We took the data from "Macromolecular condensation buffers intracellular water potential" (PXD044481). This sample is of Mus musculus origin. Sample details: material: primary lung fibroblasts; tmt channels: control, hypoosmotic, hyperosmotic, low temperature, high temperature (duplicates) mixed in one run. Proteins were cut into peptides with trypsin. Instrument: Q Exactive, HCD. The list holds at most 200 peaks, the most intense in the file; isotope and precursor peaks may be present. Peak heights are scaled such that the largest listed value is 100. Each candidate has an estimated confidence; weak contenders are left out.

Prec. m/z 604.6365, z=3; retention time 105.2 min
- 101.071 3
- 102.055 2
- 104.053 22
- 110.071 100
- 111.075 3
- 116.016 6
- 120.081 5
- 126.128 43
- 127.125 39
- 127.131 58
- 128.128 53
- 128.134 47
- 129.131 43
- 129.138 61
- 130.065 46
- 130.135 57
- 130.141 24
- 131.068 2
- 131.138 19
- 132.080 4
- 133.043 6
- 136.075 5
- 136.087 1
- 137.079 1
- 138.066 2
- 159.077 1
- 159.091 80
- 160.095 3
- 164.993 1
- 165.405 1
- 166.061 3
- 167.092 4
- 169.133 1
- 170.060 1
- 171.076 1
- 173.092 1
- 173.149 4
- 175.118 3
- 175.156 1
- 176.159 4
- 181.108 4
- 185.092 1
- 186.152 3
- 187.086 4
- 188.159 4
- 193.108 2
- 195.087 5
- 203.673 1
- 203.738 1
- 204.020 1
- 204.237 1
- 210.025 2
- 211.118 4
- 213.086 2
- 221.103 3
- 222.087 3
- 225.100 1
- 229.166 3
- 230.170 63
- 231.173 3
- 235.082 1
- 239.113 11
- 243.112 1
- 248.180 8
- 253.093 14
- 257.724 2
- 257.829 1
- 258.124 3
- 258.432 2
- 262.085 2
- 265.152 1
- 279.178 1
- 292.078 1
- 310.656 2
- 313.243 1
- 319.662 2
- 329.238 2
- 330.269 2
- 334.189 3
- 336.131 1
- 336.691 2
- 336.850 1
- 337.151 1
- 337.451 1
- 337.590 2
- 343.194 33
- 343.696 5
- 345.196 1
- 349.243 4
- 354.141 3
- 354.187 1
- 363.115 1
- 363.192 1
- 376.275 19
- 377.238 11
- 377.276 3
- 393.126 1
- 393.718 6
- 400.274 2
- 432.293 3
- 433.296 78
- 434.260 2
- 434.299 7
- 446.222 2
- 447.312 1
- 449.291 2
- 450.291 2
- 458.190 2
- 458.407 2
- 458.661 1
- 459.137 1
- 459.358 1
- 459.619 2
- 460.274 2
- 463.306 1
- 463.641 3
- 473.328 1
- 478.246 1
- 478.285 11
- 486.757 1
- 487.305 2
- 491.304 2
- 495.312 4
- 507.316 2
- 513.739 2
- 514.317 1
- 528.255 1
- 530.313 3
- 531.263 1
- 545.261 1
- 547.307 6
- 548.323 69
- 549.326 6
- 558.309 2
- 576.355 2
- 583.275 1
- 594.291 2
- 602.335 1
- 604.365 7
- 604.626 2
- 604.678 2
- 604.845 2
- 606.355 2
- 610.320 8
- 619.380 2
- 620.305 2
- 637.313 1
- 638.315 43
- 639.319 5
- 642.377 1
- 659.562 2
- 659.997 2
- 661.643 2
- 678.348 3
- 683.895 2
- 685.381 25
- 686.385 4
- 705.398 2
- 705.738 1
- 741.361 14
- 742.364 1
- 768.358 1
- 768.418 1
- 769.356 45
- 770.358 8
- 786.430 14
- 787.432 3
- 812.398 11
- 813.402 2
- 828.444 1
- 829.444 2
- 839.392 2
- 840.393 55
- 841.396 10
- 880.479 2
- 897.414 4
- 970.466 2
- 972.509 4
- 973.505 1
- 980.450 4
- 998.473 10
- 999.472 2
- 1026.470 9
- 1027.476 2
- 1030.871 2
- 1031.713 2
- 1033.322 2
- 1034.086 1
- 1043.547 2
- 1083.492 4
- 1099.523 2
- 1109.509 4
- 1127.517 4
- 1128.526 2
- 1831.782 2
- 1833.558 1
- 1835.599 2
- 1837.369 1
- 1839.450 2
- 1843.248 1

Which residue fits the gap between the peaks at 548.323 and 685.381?
The observed gap, 137.058, agrees with the residue mass of histidine (H), 137.059.

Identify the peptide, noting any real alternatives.
[+229.1629]-FTC[+57.0215]MAWTHDGK[+229.1629] (0.99)

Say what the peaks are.
376.275  y1 +K[+229.1629]
433.296  y2 +G
548.323  y3 +D
685.381  y4 +H
343.194  y4 2+
786.430  y5 +T
393.718  y5 2+
972.509  y6 +W
486.757  y6 2+
1043.547  y7 +A
377.238  b1 +[+229.1629]-F
478.285  b2 +T
638.315  b3 +C[+57.0215]
769.356  b4 +M
840.393  b5 +A
1026.470  b6 +W
1127.517  b7 +T
530.313  y3-H2O
334.189  y4-H2O 2+
768.418  y5-H2O
478.246  y6-NH3 2+
460.274  b2-H2O
620.305  b3-H2O
1109.509  b7-H2O
349.243  a1
610.320  a3
741.361  a4
812.398  a5
998.473  a6
1099.523  a7
211.118  int. TH-CO
221.103  int. TH-H2O
239.113  int. TH
253.093  int. HD
258.124  int. AW
262.085  int. TC[+57.0215]
292.078  int. C[+57.0215]M
336.131  int. THD-H2O
354.141  int. THD
363.115  int. C[+57.0215]MA
393.126  int. TC[+57.0215]M
104.053  imm M
110.071  imm H
120.081  imm F
133.043  imm C(cam)
159.091  imm W
230.170  tag ion
126.128  tag reporter
127.125  tag reporter
127.131  tag reporter
128.128  tag reporter
128.134  tag reporter
129.131  tag reporter
129.138  tag reporter
130.135  tag reporter
130.141  tag reporter
131.138  tag reporter
111.075  imm H iso1
160.095  imm W iso1
231.173  tag ion iso1
343.696  y4 2+ iso1
377.276  y1 iso1
434.299  y2 iso1
549.326  y3 iso1
639.319  b3 iso1
686.385  y4 iso1
742.364  a4 iso1
770.358  b4 iso1
787.432  y5 iso1
813.402  a5 iso1
841.396  b5 iso1
973.505  y6 iso1
999.472  a6 iso1
1027.476  b6 iso1
1128.526  b7 iso1

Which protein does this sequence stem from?
Prolyl endopeptidase (Prep, Q9QUR6), residues 173 to 183.

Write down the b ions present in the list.
b1, b2, b3, b4, b5, b6 and b7.